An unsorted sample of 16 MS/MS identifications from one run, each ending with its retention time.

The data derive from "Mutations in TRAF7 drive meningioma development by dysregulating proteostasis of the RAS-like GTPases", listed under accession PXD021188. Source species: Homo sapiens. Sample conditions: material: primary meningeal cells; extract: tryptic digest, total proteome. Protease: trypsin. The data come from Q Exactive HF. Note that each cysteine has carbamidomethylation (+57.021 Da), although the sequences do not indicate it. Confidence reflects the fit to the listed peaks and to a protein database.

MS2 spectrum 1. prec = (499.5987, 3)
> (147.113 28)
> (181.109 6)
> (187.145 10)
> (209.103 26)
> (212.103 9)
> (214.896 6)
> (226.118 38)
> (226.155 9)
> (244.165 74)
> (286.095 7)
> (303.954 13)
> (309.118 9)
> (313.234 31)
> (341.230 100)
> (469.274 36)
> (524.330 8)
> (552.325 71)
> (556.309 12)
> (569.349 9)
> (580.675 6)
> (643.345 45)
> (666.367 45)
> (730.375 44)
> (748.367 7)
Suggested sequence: RALPNNTSSSPQPK, 99%
Annotated peaks: 341.230 (b3); 244.165 (y2); 552.325 (b5); 666.367 (b6); 643.345 (y6); 730.375 (y7); 226.118 (PQ internal); 469.274 (y4); 313.234 (a3); 147.113 (y1); 556.309 (y5); 212.103 (PN internal); 226.155 (y2-H2O); 524.330 (a5)
Recorded at 37.9 min

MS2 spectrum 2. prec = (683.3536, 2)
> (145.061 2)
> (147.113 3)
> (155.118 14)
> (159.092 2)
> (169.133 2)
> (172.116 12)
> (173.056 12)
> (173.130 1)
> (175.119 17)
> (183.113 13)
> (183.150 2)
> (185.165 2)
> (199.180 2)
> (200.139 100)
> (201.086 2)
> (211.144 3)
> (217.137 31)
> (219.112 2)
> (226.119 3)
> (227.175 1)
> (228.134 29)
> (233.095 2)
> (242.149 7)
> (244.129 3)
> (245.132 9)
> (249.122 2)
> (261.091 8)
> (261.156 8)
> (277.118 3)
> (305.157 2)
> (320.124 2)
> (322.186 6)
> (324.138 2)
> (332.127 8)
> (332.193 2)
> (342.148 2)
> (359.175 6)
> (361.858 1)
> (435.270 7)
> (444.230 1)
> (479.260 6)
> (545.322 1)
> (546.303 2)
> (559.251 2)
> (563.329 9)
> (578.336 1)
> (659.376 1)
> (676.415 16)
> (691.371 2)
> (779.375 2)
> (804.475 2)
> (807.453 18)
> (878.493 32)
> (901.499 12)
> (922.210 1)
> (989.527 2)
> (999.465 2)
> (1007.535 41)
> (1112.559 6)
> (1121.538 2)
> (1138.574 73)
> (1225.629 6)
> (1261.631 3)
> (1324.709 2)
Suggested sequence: NIMEAMLQLFR, 99%
Annotated peaks: 200.139 (a2); 1138.574 (y9); 1007.535 (y8); 878.493 (y7); 217.137 (IM-CO internal); 228.134 (b2); 807.453 (y6); 175.119 (y1); 676.415 (y5); 245.132 (IM internal); 563.329 (y4); 332.127 (MEA internal); 261.091 (ME internal); 435.270 (y3); 242.149 (LQ internal); 322.186 (y2); 359.175 (b3); 989.527 (y8-H2O); 201.086 (EA internal); 559.251 (b5); 233.095 (ME-CO internal); 546.303 (y4-NH3); 1121.538 (y9-NH3); 305.157 (y2-NH3); 342.148 (b3-NH3); 545.322 (y4-H2O); 444.230 (AMLQ internal)
Recorded at 142.1 min

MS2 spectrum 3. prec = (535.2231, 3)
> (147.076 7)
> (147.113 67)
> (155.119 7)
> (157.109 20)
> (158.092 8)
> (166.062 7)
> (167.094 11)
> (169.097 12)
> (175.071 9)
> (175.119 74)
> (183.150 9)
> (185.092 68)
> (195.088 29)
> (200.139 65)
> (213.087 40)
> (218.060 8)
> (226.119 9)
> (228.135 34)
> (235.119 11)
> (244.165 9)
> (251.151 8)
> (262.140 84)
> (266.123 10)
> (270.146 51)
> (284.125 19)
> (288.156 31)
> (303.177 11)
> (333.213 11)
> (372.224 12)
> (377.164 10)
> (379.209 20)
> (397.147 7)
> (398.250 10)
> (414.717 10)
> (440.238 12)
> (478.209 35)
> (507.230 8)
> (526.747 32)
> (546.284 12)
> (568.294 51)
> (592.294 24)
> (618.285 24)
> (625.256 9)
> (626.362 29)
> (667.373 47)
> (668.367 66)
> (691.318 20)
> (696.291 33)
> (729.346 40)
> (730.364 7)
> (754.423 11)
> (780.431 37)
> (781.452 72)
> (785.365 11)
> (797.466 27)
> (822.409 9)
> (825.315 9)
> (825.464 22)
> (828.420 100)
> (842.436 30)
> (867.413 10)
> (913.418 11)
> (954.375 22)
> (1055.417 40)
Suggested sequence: DPAAGHTEESMTDDK, 99%
Annotated peaks: 262.140 (y2); 185.092 (a2); 147.113 (y1); 1055.417 (y9); 213.087 (b2); 478.209 (y4); 696.291 (y6); 954.375 (y8); 284.125 (b3); 266.123 (b6-H2O²⁺); 377.164 (y3); 825.315 (y7); 625.256 (y11²⁺)
Recorded at 40.6 min

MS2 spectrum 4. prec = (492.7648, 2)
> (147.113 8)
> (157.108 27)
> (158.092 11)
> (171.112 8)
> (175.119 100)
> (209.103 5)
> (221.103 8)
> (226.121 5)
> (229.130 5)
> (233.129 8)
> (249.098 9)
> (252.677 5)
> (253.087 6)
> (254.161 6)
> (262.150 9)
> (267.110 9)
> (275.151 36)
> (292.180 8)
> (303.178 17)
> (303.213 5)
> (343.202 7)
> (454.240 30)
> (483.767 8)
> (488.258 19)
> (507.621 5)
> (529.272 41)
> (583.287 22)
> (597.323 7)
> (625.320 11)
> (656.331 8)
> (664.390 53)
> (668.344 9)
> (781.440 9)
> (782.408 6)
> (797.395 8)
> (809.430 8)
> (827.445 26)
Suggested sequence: RPAEELNR, 95%
Annotated peaks: 175.119 (y1); 454.240 (b4); 157.108 (y1-H2O); 583.287 (b5); 158.092 (y1-NH3); 483.767 (prec-H2O²⁺); 254.161 (b2)
Recorded at 34.4 min

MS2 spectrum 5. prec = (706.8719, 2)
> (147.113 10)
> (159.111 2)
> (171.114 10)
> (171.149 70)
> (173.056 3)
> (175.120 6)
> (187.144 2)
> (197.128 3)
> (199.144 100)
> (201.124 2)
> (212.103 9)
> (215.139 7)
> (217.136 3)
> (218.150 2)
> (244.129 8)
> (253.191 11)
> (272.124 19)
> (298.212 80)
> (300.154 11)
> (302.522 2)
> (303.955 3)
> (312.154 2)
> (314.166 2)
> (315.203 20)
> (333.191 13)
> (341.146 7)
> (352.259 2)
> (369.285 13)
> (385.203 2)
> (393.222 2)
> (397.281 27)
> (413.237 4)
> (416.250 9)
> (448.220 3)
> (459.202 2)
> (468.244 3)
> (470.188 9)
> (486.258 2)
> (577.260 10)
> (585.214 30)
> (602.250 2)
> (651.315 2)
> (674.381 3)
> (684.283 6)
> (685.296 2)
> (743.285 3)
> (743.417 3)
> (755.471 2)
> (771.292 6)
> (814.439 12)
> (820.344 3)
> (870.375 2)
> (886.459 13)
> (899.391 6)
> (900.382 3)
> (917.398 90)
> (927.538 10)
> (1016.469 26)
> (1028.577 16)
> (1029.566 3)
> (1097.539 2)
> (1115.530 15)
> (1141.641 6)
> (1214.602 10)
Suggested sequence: VVVVVPNEEDWK, 99%
Annotated peaks: 199.144 (b2); 917.398 (y7); 298.212 (b3); 171.149 (a2); 585.214 (PNEED internal); 397.281 (b4); 1016.469 (y8); 1115.530 (y9); 333.191 (y2); 369.285 (a4); 147.113 (y1); 577.260 (y4); 1214.602 (y10); 470.188 (PNEE internal); 212.103 (PN internal); 341.146 (PNE internal); 899.391 (y7-H2O); 771.292 (PNEEDW internal); 197.128 (VP internal); 820.344 (y6); 900.382 (y7-NH3); 448.220 (y3); 459.202 (y7²⁺)
Recorded at 96.1 min

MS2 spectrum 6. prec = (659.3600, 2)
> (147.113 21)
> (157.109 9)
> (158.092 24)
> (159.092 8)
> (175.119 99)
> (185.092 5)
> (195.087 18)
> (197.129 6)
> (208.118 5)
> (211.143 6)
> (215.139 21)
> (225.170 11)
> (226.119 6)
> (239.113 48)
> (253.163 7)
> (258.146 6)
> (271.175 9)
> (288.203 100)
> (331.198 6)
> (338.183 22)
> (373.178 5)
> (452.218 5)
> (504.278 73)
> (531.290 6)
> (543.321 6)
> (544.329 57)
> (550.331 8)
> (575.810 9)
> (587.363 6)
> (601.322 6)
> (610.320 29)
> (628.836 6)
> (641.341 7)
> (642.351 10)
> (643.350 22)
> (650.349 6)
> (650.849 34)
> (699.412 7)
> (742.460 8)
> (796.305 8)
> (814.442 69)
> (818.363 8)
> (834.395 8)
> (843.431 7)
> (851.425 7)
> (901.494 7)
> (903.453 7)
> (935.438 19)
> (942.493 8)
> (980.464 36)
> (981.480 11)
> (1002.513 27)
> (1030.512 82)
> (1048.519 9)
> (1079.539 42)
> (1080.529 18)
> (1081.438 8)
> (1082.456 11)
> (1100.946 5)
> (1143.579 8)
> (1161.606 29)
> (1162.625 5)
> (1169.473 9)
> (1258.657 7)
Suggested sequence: RLITGASDSELR, 99%
Annotated peaks: 288.203 (y2); 175.119 (y1); 1030.512 (b10); 504.278 (y4); 814.442 (b8); 650.849 (prec-NH3²⁺); 1161.606 (y11); 1002.513 (a10); 158.092 (y1-NH3); 215.139 (IT internal); 935.438 (y9); 271.175 (y2-NH3); 157.109 (y1-H2O); 1048.519 (y10); 1143.579 (b11); 834.395 (y8); 699.412 (b7); 253.163 (b2-NH3); 197.129 (IT-H2O internal); 650.349 (prec-H2O²⁺)
Recorded at 55.1 min

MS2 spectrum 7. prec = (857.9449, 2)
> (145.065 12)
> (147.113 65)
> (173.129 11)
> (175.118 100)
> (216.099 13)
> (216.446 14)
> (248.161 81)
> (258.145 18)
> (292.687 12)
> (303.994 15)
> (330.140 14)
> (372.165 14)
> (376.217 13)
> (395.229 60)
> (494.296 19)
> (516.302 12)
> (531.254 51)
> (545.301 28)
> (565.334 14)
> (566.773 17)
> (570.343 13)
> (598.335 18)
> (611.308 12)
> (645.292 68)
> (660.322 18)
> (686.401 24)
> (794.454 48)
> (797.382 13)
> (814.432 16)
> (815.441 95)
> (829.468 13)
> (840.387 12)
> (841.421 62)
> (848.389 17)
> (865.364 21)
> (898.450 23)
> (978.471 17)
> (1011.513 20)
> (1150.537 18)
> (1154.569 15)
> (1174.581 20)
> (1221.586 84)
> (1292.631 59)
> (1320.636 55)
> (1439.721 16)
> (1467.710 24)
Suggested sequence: RANSTDYGLTAAVFTK, 99%
Annotated peaks: 1221.586 (b12); 248.161 (y2); 645.292 (b6); 147.113 (y1); 395.229 (y3); 1320.636 (b13); 531.254 (b10-H2O²⁺); 1467.710 (b14); 865.364 (b8); 494.296 (y4); 1150.537 (b11); 566.773 (b11-H2O²⁺); 978.471 (b9); 1439.721 (a14); 565.334 (y5); 611.308 (b12²⁺)
Recorded at 86.7 min

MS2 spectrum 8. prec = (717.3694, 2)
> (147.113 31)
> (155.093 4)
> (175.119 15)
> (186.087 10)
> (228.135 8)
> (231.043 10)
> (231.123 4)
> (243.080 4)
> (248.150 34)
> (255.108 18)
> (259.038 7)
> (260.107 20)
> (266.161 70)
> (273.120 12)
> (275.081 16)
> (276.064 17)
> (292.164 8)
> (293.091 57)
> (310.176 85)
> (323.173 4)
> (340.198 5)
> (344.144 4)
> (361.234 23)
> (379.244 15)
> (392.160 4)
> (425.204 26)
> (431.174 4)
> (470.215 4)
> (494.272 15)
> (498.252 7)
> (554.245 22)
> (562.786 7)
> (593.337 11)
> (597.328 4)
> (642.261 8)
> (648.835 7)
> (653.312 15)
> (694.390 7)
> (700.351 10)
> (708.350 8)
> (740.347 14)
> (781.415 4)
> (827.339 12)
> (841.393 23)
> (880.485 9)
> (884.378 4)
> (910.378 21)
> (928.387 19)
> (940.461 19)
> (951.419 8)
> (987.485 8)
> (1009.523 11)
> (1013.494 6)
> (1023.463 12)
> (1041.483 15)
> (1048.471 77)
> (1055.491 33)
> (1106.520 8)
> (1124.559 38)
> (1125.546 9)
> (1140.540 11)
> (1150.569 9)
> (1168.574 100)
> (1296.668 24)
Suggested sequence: HKLDVTSVEDYK, 99%
Annotated peaks: 1168.574 (y10); 310.176 (y2); 266.161 (b2); 1124.559 (b10); 248.150 (b2-H2O); 1055.491 (y9); 147.113 (y1); 425.204 (y3); 1296.668 (y11); 841.393 (y7); 361.234 (b3-H2O); 554.245 (y4); 940.461 (y8); 653.312 (y5); 379.244 (b3); 494.272 (b4); 740.347 (y6); 593.337 (b5); 1009.523 (b9); 880.485 (b8); 1150.569 (y10-H2O); 292.164 (y2-H2O); 562.786 (b10²⁺); 648.835 (y11²⁺); 694.390 (b6); 344.144 (VED internal); 431.174 (SVED internal); 781.415 (b7)
Recorded at 60.7 min

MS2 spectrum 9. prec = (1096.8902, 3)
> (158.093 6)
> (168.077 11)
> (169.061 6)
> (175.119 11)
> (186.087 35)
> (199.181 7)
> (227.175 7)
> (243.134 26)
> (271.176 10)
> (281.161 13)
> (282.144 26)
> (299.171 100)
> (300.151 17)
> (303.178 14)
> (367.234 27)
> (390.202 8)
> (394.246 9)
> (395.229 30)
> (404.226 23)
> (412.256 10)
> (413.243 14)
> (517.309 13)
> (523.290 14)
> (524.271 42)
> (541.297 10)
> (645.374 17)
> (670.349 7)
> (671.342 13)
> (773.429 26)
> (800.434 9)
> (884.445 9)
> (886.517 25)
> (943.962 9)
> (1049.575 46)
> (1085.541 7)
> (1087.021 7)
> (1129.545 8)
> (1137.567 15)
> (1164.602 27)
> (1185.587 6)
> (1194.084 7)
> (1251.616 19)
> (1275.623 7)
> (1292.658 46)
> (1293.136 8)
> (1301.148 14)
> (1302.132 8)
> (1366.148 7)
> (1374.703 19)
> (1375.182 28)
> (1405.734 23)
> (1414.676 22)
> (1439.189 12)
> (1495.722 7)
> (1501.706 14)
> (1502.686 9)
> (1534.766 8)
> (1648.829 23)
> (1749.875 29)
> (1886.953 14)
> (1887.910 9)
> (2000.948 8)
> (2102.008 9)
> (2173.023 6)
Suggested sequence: QGLLEFVDITATNHTNEIQDYLQQLTGAR, 99%
Annotated peaks: 299.171 (b3); 1292.658 (y11); 1049.575 (y9); 524.271 (b5-NH3); 186.087 (b2); 395.229 (b4-NH3); 1749.875 (y15); 1164.602 (y10); 282.144 (b3-NH3); 243.134 (LE internal); 773.429 (y7); 886.517 (y8); 404.226 (y4); 1405.734 (y12); 1648.829 (y14); 1251.616 (y22²⁺); 1374.703 (y24²⁺); 645.374 (y6); 1137.567 (y20²⁺); 1886.953 (y16); 523.290 (b5-H2O); 413.243 (GLLE internal); 1301.148 (y23²⁺); 303.178 (y3); 281.161 (b3-H2O); 517.309 (y5); 671.342 (b6-NH3); 1439.189 (y25²⁺); 168.077 (b2-H2O); 175.119 (y1); 271.176 (a3); 412.256 (b4); 541.297 (b5); 2102.008 (y18); 394.246 (b4-H2O); 943.962 (y16²⁺); 884.445 (b8-H2O); 390.202 (LEF internal); 2000.948 (y17); 1534.766 (y13); 227.175 (LL internal); 1194.084 (y21²⁺); 1366.148 (y24-NH3²⁺); 670.349 (b6-H2O); 1275.623 (y11-NH3); 1495.722 (y26²⁺); 199.181 (LL-CO internal); 1087.021 (y19²⁺); 1185.587 (y21-NH3²⁺); 2173.023 (y19); 158.093 (a2); 169.061 (b2-NH3)
Recorded at 137.8 min

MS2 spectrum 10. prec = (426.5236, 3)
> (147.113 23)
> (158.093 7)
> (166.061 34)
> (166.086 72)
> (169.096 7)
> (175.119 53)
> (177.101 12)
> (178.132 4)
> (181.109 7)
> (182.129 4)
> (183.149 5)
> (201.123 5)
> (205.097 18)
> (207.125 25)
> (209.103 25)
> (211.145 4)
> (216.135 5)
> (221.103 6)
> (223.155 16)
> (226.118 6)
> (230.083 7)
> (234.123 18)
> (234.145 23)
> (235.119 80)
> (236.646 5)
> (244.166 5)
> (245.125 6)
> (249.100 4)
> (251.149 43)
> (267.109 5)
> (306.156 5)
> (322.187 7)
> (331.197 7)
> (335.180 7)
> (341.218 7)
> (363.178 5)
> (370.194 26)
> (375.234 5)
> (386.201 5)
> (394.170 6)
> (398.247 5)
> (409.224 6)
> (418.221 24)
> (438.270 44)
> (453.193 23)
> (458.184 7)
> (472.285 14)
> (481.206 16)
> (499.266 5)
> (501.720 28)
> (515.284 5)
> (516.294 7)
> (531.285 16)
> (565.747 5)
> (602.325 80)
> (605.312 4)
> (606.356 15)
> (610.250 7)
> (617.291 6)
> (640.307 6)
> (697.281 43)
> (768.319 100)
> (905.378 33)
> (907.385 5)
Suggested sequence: FGAPHASESCSK, 99%
Annotated peaks: 768.319 (y7); 697.281 (y6); 905.378 (y8); 501.720 (y9²⁺); 147.113 (y1); 234.145 (y2); 453.193 (y8²⁺); 205.097 (b2); 481.206 (y4); 177.101 (a2); 610.250 (y5); 226.118 (GAP internal); 565.747 (y11²⁺); 216.135 (y2-H2O); 306.156 (APH internal); 363.178 (GAPH internal)
Recorded at 38.2 min

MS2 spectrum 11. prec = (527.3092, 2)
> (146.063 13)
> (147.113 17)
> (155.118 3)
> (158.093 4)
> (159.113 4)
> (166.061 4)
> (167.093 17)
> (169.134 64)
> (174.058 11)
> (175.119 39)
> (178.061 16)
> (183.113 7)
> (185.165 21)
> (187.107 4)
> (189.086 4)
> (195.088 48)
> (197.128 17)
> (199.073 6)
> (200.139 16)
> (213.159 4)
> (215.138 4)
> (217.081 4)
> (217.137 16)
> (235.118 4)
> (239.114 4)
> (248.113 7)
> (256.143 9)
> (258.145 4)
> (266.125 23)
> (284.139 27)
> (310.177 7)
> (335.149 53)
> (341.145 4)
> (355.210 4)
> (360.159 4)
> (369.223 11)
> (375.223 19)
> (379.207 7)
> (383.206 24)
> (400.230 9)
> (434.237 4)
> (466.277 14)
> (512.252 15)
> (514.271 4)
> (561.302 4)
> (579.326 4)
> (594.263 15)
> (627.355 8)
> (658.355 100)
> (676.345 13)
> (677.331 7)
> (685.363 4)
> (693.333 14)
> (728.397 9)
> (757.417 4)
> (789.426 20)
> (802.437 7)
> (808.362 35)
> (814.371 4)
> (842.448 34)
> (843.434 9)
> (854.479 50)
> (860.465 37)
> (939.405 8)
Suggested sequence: AKPVPWVEK, 99%
Annotated peaks: 658.355 (y5); 854.479 (y7); 383.206 (VPW internal); 375.223 (y3); 147.113 (y1); 200.139 (b2); 512.252 (PWVE internal); 183.113 (b2-NH3); 757.417 (y6); 579.326 (PVPWV internal); 561.302 (y4); 258.145 (y2-H2O)
Probably mixed in: GHALLIDCR, charge 2, m/z 527.78; its peaks: 175.119 (y1); 195.088 (b2); 266.125 (b3); 335.149 (y2); 379.207 (b4); 676.345 (y5); 789.426 (y6); 860.465 (y7)
Recorded at 57.2 min

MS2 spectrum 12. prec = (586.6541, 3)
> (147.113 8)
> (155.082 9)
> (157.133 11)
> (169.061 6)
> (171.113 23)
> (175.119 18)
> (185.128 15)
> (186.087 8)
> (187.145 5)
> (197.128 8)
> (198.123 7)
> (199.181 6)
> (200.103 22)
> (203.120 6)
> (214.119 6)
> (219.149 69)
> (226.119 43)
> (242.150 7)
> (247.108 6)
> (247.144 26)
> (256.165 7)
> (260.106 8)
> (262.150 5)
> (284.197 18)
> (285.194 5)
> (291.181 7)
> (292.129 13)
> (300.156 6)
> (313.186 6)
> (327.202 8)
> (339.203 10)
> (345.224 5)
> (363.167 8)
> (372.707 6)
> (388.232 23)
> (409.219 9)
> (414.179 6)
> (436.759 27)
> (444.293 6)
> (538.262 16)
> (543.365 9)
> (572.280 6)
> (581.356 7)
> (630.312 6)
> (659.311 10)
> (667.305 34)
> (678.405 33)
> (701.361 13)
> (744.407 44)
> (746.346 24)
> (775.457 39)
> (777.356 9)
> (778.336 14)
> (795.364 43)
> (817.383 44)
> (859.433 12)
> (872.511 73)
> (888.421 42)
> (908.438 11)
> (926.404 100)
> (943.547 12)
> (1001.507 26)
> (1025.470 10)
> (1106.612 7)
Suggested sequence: ANPQLGAYAPPPHVIGR, 99%
Annotated peaks: 872.511 (y8); 775.457 (y7); 678.405 (y6); 436.759 (y8²⁺); 388.232 (y7²⁺); 175.119 (y1); 292.129 (GAY internal); 943.547 (y9); 339.203 (PQL internal); 363.167 (GAYA internal); 186.087 (b2); 242.150 (LGA internal); 1106.612 (y10); 581.356 (y5); 291.181 (y5²⁺); 444.293 (y4); 169.061 (b2-NH3); 345.224 (y3)
Recorded at 81.7 min

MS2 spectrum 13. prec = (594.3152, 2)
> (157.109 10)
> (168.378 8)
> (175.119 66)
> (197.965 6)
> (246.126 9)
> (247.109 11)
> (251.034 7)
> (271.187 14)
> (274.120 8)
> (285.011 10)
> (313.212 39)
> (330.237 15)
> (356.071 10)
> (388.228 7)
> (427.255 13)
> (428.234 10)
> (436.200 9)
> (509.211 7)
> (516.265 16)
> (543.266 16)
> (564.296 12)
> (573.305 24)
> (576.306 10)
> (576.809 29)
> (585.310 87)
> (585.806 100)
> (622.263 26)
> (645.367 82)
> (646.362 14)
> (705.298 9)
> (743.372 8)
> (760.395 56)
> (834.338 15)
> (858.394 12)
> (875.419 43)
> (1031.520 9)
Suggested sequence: RRDDGLSAAAR, 99%
Annotated peaks: 585.806 (prec-NH3²⁺); 585.310 (prec-H2O²⁺); 645.367 (y7); 175.119 (y1); 760.395 (y8); 875.419 (y9); 313.212 (b2); 543.266 (b4); 516.265 (y10²⁺); 858.394 (y9-NH3); 157.109 (y1-H2O); 428.234 (b3); 1031.520 (y10); 743.372 (y8-NH3); 388.228 (y4)
Recorded at 32.7 min

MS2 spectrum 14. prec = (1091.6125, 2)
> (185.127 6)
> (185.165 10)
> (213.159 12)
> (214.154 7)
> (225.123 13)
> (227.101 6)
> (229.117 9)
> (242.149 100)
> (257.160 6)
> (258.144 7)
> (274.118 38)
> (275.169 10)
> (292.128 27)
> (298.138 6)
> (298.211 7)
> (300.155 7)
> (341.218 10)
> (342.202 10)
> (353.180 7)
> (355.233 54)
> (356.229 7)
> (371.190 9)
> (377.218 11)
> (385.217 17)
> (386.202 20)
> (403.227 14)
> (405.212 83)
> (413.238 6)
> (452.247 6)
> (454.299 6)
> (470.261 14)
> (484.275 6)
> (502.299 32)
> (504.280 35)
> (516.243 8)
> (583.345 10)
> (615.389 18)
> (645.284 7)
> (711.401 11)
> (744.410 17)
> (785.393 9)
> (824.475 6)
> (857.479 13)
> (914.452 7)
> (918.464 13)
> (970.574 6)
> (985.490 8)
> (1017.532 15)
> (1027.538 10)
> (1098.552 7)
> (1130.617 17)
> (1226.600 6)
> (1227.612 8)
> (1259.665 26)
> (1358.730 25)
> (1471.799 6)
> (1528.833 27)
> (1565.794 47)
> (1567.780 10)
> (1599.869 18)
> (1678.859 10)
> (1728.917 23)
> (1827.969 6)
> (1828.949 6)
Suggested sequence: LQLVEAGLVECLLEIVQQK, 99%
Annotated peaks: 242.149 (b2); 355.233 (b3); 502.299 (y4); 1528.833 (y13); 1259.665 (y10); 1358.730 (y11); 1728.917 (y15); 386.202 (y3-NH3); 1599.869 (y14); 615.389 (y5); 744.410 (y6); 1130.617 (y9); 385.217 (y3-H2O); 470.261 (QLVE internal); 403.227 (y3); 225.123 (b2-NH3); 213.159 (LV internal); 711.401 (b7); 341.218 (QLV internal); 583.345 (b5); 275.169 (y2); 185.165 (LV-CO internal); 342.202 (LVE internal); 371.190 (EAGL internal); 229.117 (VE internal); 516.243 (ECLL internal); 258.144 (y2-NH3); 300.155 (VEA internal); 214.154 (a2); 454.299 (b4); 1827.969 (y16); 1471.799 (y12); 257.160 (y2-H2O); 824.475 (b8); 970.574 (y8); 413.238 (LVEA internal)
Recorded at 149.4 min

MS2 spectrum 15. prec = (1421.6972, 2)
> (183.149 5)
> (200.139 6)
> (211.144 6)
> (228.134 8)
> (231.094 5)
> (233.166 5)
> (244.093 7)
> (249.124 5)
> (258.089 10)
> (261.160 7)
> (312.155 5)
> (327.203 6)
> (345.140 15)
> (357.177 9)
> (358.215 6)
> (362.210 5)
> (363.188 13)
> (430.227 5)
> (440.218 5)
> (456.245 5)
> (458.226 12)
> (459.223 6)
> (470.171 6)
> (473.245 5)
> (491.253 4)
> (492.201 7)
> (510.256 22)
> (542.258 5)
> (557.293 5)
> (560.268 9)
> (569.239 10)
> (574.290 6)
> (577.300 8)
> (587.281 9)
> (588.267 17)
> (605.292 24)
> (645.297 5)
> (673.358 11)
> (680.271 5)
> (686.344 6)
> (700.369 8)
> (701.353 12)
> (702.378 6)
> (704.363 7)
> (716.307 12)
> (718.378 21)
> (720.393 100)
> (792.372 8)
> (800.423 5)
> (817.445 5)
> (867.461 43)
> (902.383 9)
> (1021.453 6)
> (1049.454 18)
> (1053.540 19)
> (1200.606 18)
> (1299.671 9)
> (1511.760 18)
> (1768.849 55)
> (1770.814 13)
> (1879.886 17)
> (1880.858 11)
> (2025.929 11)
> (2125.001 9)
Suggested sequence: IFTENIVEQPCPDVFWFPIFSEK, 99%
Annotated peaks: 720.393 (y6); 1768.849 (y14); 867.461 (y7); 605.292 (b5); 510.256 (y4); 718.378 (b6); 1053.540 (y8); 1200.606 (y9); 1511.760 (y12); 588.267 (b5-NH3); 1879.886 (y15-NH3); 345.140 (TEN internal); 363.188 (y3); 458.226 (TENI internal); 701.353 (b6-NH3); 716.307 (PCPDVF internal); 2025.929 (y16); 569.239 (PCPDV internal); 258.089 (PC internal); 2125.001 (y17); 357.177 (ENI internal); 587.281 (b5-H2O); 1299.671 (y10); 228.134 (NI internal); 792.372 (PDVFWF internal); 577.300 (a5); 700.369 (b6-H2O); 261.160 (b2); 244.093 (EN internal); 459.223 (PDVF internal); 470.171 (PCPD internal); 327.203 (NIV internal); 702.378 (y6-H2O); 358.215 (FPI internal); 211.144 (PI internal); 200.139 (NI-CO internal); 574.290 (PIFSE internal); 183.149 (PI-CO internal); 817.445 (b7); 233.166 (a2); 456.245 (ENIV internal); 312.155 (PDV internal); 249.124 (FT internal); 800.423 (b7-NH3); 362.210 (b3); 491.253 (b4)
Recorded at 141.9 min

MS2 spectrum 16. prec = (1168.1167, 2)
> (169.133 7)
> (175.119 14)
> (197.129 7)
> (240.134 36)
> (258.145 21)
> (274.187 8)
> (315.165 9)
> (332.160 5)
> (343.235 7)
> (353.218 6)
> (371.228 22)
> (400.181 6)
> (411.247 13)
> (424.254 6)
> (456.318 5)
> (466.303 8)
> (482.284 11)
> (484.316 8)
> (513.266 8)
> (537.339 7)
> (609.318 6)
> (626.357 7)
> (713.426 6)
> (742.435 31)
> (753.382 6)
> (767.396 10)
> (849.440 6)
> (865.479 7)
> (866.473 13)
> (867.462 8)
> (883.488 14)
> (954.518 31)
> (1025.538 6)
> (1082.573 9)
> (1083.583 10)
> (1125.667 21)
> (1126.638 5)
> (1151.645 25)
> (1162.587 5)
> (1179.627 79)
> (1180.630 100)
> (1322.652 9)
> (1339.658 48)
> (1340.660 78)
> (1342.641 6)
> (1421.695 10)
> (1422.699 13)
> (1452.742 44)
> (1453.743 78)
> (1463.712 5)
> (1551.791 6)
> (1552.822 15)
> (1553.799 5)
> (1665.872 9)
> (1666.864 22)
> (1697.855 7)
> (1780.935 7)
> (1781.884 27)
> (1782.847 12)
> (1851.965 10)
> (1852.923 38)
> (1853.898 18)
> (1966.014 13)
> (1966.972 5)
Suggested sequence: GTVLLADNVICPGAPDFLAHVR, 99%
Annotated peaks: 1180.630 (y11+i); 1179.627 (y11); 1340.660 (y12+i); 1339.658 (y12); 1452.742 (y13); 240.134 (b3-H2O); 742.435 (y6); 954.518 (y8); 371.228 (b4); 258.145 (b3); 175.119 (y1); 883.488 (b9); 411.247 (y3); 482.284 (y4); 767.396 (b8-NH3); 1083.583 (y10+i); 1082.573 (y10); 274.187 (y2); 484.316 (b5); 466.303 (b5-H2O); 865.479 (b9-H2O); 343.235 (a4); 537.339 (b6-H2O); 353.218 (b4-H2O); 400.181 (ADNV internal); 456.318 (a5)
Recorded at 123.9 min